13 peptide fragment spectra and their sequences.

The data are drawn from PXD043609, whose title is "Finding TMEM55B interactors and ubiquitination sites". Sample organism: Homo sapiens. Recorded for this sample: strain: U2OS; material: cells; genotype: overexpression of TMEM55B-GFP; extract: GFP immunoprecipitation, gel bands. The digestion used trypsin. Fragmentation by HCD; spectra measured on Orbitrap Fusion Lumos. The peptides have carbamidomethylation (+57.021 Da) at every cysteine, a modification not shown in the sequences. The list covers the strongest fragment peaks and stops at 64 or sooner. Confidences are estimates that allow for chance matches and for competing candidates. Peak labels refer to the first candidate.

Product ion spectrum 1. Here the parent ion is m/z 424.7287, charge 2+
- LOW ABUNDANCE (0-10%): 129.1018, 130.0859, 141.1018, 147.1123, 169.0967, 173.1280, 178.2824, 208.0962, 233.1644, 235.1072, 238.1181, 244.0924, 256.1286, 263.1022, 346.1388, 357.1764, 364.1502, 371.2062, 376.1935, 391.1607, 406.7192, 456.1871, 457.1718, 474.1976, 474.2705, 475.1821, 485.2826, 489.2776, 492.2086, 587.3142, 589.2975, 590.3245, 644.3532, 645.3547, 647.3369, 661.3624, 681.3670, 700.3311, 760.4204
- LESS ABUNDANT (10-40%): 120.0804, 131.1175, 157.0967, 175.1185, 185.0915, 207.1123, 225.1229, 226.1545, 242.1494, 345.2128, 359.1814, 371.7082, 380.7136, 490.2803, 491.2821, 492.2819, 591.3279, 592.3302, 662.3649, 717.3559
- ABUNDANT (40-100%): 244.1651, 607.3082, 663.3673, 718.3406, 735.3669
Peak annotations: 147.1123 (y1), 244.1651 (y2), 345.2128 (y3), 492.2819 (y4), 607.3082 (y5), 735.3669 (y6), 242.1494 (b2), 357.1764 (b3), 129.1018 (y1-H2O), 130.0859 (y1-NH3), 226.1545 (y2-H2O), 474.2705 (y4-H2O), 589.2975 (y5-H2O), 717.3559 (y6-H2O), 718.3406 (y6-NH3), 359.1814 (y6-H2O^2), 225.1229 (b2-NH3), 235.1072 (DF-CO internal), 244.0924 (QD internal), 263.1022 (DF internal), 346.1388 (DFT-H2O internal), 364.1502 (DFT internal), 391.1607 (QDF internal), 492.2086 (QDFT internal), 120.0804 (Imm-F)
Sequence: IQDFTPK (prob. 0.99)

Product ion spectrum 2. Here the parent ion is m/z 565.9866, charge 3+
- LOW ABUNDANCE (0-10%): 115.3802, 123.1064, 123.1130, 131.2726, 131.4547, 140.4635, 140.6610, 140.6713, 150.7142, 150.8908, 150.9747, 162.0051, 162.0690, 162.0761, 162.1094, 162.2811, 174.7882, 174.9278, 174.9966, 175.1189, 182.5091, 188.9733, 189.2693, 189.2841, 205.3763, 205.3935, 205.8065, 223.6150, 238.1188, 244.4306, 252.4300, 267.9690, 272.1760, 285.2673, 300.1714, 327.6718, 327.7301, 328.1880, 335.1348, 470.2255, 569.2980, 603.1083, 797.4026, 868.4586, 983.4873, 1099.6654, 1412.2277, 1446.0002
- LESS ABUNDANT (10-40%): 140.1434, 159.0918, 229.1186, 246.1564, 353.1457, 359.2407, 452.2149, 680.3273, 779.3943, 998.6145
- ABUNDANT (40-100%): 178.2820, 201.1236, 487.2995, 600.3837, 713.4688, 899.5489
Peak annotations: 175.1189 (y1), 246.1564 (y2), 359.2407 (y3), 487.2995 (y4), 600.3837 (y5), 713.4688 (y6), 899.5489 (y7), 998.6145 (y8), 1099.6654 (y9), 229.1186 (b2), 328.1880 (b3), 797.4026 (b8), 983.4873 (b9), 680.3273 (b7-H2O), 779.3943 (b8-H2O), 201.1236 (a2), 272.1760 (WL-CO internal), 300.1714 (WL internal), 159.0918 (Imm-W)
Sequence: DIVDGPTVWLLQLAR (prob. 0.99)

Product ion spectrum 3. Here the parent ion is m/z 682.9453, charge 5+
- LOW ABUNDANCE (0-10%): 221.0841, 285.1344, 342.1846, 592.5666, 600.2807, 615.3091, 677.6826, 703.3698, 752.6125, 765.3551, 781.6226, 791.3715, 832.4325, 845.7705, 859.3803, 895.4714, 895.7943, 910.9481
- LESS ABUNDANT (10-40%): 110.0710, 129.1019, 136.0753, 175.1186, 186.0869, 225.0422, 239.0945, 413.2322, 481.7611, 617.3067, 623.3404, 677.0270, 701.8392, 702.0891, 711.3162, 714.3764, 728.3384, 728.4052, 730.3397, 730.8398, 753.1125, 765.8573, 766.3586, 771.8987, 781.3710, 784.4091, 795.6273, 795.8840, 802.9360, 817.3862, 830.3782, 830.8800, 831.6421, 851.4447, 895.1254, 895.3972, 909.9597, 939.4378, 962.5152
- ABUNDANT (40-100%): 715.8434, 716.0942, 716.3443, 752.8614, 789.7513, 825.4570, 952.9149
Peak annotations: 175.1186 (y1), 728.4052 (y7), 825.4570 (y8), 413.2322 (y8^2), 962.5152 (y9), 481.7611 (y9^2), 714.3764 (y13^2), 789.7513 (y21^3), 832.4325 (y22^3), 851.4447 (y23^3), 895.1254 (y24^3), 342.1846 (b3), 600.2807 (b6), 728.3384 (b7), 859.3803 (b8), 910.9481 (b17^2), 711.3162 (b7-NH3), 110.0710 (Imm-H), 136.0753 (Imm-Y)
Sequence: MPLSNGQMGQPLRPQANYSQIHHPPQASVAR (prob. 0.90)

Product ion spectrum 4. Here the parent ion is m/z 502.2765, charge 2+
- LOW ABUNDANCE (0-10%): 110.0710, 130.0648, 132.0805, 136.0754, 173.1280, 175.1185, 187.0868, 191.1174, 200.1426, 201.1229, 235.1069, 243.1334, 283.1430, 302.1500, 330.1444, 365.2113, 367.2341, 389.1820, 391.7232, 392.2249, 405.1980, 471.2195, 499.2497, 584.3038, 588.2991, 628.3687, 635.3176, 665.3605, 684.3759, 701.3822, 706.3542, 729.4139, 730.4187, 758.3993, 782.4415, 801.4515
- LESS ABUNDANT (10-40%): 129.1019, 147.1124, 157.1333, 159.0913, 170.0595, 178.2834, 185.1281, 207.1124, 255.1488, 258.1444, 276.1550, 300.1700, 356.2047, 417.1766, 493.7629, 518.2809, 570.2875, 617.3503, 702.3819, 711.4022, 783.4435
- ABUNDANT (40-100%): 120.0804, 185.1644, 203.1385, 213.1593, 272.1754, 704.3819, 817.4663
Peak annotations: 147.1124 (y1), 276.1550 (y2), 405.1980 (y3), 518.2809 (y4), 617.3503 (y5), 704.3819 (y6), 817.4663 (y7), 300.1700 (b2), 129.1019 (y1-H2O), 258.1444 (y2-H2O), 272.1754 (a2), 493.7629 (p-NH3^2), 159.0913 (Imm-W)
Sequence: WLSVLEEK (prob. 0.99)

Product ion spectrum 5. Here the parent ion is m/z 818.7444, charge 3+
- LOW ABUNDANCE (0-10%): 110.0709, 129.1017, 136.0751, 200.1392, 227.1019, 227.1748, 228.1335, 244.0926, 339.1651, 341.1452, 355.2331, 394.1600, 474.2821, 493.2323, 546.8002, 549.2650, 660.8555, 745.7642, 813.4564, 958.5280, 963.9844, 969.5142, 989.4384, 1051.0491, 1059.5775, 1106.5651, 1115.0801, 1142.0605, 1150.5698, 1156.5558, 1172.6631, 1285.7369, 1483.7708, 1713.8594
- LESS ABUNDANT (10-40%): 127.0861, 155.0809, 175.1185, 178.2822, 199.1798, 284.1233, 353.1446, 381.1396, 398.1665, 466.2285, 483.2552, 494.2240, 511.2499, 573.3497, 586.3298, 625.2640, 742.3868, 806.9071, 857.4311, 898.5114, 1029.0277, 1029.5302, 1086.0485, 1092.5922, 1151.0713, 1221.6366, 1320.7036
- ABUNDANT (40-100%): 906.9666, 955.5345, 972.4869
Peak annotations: 175.1185 (y1), 474.2821 (y3), 573.3497 (y4), 898.5114 (y7), 955.5345 (y8), 1092.5922 (y9), 546.8002 (y9^2), 1221.6366 (y10), 1320.7036 (y11), 660.8555 (y11^2), 1483.7708 (y12), 742.3868 (y12^2), 806.9071 (y13^2), 1713.8594 (y14), 857.4311 (y14^2), 906.9666 (y15^2), 972.4869 (y16^2), 1029.0277 (y17^2), 1086.0485 (y18^2), 1150.5698 (y19^2), 155.0809 (b2), 284.1233 (b3), 398.1665 (b4), 511.2499 (b5), 1142.0605 (y19-NH3^2), 381.1396 (b4-NH3), 494.2240 (b5-NH3), 625.2640 (b6-NH3), 127.0861 (a2), 483.2552 (a5), 200.1392 (NI-CO internal), 227.1019 (PE internal), 228.1335 (NI internal), 244.0926 (EN internal), 341.1452 (PEN internal), 394.1600 (TEY internal), 493.2323 (VTEY internal), 110.0709 (Imm-H), 136.0751 (Imm-Y), 1029.5302 (y17^2 iso1), 1151.0713 (y19^2 iso1)
Sequence: GPENIMVTEYVEHGPLDVWLR (prob. 0.99)

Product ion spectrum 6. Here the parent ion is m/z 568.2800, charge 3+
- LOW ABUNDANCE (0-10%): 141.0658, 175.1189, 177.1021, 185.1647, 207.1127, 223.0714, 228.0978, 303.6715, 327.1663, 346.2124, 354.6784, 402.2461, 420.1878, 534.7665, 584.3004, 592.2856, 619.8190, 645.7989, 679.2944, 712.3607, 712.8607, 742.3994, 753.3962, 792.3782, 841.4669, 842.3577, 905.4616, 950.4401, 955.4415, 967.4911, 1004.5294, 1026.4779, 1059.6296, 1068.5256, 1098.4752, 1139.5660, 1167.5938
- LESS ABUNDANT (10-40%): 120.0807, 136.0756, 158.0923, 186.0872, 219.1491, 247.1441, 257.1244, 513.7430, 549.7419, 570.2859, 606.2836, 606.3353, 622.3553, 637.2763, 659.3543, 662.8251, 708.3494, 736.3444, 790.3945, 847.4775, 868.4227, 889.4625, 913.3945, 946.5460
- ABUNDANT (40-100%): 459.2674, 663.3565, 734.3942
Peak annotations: 622.3553 (y5), 753.3962 (y6), 868.4227 (y7), 967.4911 (y8), 708.3494 (y12^2), 637.2763 (b5), 736.3444 (b6), 950.4401 (b8), 120.0807 (Imm-F), 136.0756 (Imm-Y)
Sequence: MRYEGVVDMFQTVK (prob. 0.90)

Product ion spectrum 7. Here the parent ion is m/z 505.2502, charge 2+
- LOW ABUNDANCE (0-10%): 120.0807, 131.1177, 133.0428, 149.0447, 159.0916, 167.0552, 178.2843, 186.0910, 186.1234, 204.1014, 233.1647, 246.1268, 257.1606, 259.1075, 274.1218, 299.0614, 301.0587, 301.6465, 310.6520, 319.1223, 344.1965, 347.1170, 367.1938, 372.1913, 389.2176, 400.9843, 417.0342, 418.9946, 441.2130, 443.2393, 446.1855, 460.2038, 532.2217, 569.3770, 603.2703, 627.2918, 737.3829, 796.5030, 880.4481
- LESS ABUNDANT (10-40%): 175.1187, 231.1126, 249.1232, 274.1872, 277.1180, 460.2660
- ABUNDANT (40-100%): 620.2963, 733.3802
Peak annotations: 175.1187 (y1), 274.1872 (y2), 460.2660 (y3), 620.2963 (y4), 310.6520 (y4^2), 733.3802 (y5), 367.1938 (y5^2), 880.4481 (y6), 277.1180 (b2), 257.1606 (y2-NH3), 443.2393 (y3-NH3), 603.2703 (y4-NH3), 259.1075 (b2-H2O), 372.1913 (b3-H2O), 532.2217 (b4-H2O), 249.1232 (a2), 246.1268 (IC-CO internal), 274.1218 (IC internal), 319.1223 (CW-CO internal), 347.1170 (CW internal), 446.1855 (CWV internal), 460.2038 (ICW internal), 120.0807 (Imm-F), 133.0428 (Imm-C(cam)), 159.0916 (Imm-W)
Sequence: EFICWVR (prob. 0.99)

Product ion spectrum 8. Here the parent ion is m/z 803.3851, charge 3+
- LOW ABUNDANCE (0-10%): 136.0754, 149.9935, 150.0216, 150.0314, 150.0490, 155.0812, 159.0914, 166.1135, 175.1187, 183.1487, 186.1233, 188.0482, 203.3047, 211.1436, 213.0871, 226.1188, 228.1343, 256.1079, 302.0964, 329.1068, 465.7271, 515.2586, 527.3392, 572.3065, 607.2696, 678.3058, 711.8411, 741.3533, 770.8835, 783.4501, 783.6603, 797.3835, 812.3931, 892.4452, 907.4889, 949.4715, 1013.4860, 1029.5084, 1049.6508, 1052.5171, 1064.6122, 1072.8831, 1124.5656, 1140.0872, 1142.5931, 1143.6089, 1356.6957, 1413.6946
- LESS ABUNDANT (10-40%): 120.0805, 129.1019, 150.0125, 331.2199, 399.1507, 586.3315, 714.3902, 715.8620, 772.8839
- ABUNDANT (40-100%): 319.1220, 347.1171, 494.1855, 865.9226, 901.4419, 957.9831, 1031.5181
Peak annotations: 175.1187 (y1), 331.2199 (y2), 166.1135 (y2^2), 715.8620 (y14^2), 772.8839 (y15^2), 865.9226 (y16^2), 901.4419 (y17^2), 957.9831 (y18^2), 1031.5181 (y19^2), 1124.5656 (y20^2), 347.1171 (b2), 494.1855 (b3), 607.2696 (b4), 678.3058 (b5), 1413.6946 (y14-NH3), 949.4715 (y18-NH3^2), 329.1068 (b2-H2O), 319.1220 (a2), 797.3835 (p-H2O^3), 226.1188 (PAG internal), 120.0805 (Imm-F), 159.0914 (Imm-W)
Sequence: CWFLAWNPAGTLLASCGGDRR (prob. 0.90)

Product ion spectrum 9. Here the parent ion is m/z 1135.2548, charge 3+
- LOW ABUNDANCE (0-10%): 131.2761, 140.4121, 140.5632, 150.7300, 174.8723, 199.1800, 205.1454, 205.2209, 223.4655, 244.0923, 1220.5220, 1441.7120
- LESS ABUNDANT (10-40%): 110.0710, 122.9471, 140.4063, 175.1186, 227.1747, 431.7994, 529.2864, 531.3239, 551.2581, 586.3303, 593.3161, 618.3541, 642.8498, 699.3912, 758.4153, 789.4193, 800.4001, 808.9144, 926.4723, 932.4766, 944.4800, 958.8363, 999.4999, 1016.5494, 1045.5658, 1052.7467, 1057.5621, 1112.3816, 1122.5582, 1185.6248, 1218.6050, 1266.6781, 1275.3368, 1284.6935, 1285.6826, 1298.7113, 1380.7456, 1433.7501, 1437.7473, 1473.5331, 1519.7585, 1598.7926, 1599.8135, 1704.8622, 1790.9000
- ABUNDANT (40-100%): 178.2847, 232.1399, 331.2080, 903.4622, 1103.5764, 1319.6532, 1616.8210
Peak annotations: 175.1186 (y1), 232.1399 (y2), 331.2080 (y3), 531.3239 (y5), 618.3541 (y6), 789.4193 (y8), 903.4622 (y9), 1016.5494 (y10), 1103.5764 (y11), 1218.6050 (y12), 1319.6532 (y13), 1519.7585 (y15), 1616.8210 (y16), 808.9144 (y16^2), 227.1747 (b2), 944.4800 (b9), 1057.5621 (b10), 1185.6248 (b11), 1284.6935 (b12), 800.4001 (y16-NH3^2), 926.4723 (b9-H2O), 1266.6781 (b12-H2O), 1380.7456 (b13-NH3), 199.1800 (a2)
Sequence: ILASWTNSAIQVLESSSPSLTDSLNGNSSIVGR (prob. 0.99)

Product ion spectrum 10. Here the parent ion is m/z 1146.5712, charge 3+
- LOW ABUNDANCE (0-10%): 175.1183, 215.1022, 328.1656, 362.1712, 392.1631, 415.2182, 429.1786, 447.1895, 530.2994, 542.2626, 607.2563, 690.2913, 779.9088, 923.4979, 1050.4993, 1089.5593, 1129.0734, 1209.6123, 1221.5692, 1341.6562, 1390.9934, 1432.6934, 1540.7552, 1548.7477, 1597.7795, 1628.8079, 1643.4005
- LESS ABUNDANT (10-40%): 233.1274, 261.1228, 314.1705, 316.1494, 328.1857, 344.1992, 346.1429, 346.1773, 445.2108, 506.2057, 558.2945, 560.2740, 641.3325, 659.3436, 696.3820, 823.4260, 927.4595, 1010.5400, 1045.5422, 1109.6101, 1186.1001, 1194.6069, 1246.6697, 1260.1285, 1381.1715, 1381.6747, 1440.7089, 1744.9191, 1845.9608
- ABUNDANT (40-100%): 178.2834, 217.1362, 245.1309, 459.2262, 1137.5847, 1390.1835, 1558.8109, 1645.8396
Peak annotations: 175.1183 (y1), 696.3820 (y5), 1010.5400 (y8), 1109.6101 (y9), 1246.6697 (y10), 1558.8109 (y13), 779.9088 (y13^2), 1645.8396 (y14), 823.4260 (y14^2), 1744.9191 (y15), 1845.9608 (y16), 1045.5422 (y18^2), 1137.5847 (y20^2), 1194.6069 (y21^2), 1260.1285 (y22^2), 1341.6562 (y23^2), 1390.1835 (y24^2), 1440.7089 (y25^2), 245.1309 (b2), 344.1992 (b3), 459.2262 (b4), 558.2945 (b5), 659.3436 (b6), 1050.4993 (b9), 1628.8079 (y14-NH3), 1129.0734 (y20-NH3^2), 1186.1001 (y21-NH3^2), 1381.1715 (y24-H2O^2), 1381.6747 (y24-NH3^2), 641.3325 (b6-H2O), 217.1362 (a2), 530.2994 (a5), 215.1022 (VD internal), 233.1274 (PY-CO internal), 261.1228 (PY internal), 314.1705 (VDV internal), 316.1494 (DVT internal), 328.1656 (PFT-H2O internal), 328.1857 (IVD internal), 346.1773 (PFT internal), 362.1712 (TPY internal), 392.1631 (PYM internal), 415.2182 (VDVT internal), 506.2057 (PYMN internal), 690.2913 (PYMNPS internal)
Sequence: MIVDVTPYMNPSPFTVSPNTHVSQVFNLFR (prob. 0.99)

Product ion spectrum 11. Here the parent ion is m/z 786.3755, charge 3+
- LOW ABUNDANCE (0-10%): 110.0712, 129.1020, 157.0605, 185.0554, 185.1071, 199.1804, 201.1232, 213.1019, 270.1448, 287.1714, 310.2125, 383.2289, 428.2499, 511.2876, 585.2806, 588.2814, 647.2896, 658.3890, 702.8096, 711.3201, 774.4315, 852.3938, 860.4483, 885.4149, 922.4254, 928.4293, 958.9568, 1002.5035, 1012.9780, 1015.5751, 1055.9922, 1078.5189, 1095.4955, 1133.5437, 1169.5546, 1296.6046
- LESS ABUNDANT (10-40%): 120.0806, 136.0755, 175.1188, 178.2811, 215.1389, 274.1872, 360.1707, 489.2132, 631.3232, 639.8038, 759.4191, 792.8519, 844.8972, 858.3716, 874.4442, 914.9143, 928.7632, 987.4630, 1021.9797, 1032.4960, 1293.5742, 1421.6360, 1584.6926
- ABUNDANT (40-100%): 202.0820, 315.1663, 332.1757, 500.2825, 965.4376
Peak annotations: 175.1188 (y1), 274.1872 (y2), 500.2825 (y4), 631.3232 (y5), 759.4191 (y6), 874.4442 (y7), 1002.5035 (y8), 1133.5437 (y9), 1293.5742 (y10), 647.2896 (y10^2), 1421.6360 (y11), 711.3201 (y11^2), 1584.6926 (y12), 792.8519 (y12^2), 858.3716 (y13^2), 914.9143 (y14^2), 965.4376 (y15^2), 1021.9797 (y16^2), 1078.5189 (y17^2), 202.0820 (b2), 315.1663 (b3), 428.2499 (b4), 702.8096 (y11-NH3^2), 1012.9780 (y16-H2O^2), 185.0554 (b2-NH3), 511.2876 (b5-H2O), 287.1714 (a3), 215.1389 (LT internal), 136.0755 (Imm-Y)
Sequence: SNILTLMYQCMQDKMPEVR (prob. 0.99)

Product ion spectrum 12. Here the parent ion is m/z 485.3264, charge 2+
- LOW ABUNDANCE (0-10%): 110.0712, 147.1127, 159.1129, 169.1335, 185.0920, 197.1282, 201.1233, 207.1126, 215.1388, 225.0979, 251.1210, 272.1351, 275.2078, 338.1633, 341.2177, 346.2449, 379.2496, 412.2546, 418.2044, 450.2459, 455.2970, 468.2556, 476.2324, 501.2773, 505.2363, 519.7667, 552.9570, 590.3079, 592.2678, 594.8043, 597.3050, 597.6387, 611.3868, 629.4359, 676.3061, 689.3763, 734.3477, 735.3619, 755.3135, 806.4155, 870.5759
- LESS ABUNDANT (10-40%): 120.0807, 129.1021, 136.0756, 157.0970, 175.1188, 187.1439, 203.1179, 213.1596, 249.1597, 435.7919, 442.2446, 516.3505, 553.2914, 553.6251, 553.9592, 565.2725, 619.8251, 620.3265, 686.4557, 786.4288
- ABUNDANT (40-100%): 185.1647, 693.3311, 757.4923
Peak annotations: 147.1127 (y1), 275.2078 (y2), 346.2449 (y3), 516.3505 (y5), 629.4359 (y6), 686.4557 (y7), 757.4923 (y8), 379.2496 (y8^2), 870.5759 (y9), 435.7919 (y9^2), 213.1596 (b2), 341.2177 (b4), 129.1021 (y1-H2O), 185.1647 (a2)
Sequence: VIAGIGLAKK (prob. 0.99)

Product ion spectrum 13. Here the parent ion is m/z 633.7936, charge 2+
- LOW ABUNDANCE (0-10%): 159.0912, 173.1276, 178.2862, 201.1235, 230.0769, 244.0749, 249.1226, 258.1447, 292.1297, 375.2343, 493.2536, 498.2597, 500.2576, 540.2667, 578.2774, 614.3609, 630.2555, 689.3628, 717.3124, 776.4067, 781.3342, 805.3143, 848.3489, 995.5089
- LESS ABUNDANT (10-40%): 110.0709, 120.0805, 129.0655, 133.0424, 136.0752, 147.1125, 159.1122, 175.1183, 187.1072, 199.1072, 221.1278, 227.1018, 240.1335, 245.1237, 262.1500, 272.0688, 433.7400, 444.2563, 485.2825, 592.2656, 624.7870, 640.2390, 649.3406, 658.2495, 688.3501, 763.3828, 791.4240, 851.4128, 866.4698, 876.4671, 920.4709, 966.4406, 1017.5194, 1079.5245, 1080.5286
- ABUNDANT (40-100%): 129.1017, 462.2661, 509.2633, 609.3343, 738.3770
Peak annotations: 175.1183 (y1), 262.1500 (y2), 375.2343 (y3), 462.2661 (y4), 609.3343 (y5), 738.3770 (y6), 866.4698 (y7), 433.7400 (y7^2), 995.5089 (y8), 498.2597 (y8^2), 578.2774 (y9^2), 272.0688 (b2), 658.2495 (b5), 805.3143 (b6), 245.1237 (y2-NH3), 444.2563 (y4-H2O), 640.2390 (b5-H2O), 244.0749 (a2), 630.2555 (a5), 624.7870 (p-H2O^2), 173.1276 (SI-CO internal), 201.1235 (SI internal), 240.1335 (EK-H2O internal), 258.1447 (EK internal), 120.0805 (Imm-F), 133.0424 (Imm-C(cam))
Sequence: (pyro)-QCEKEFSISR (prob. 0.99)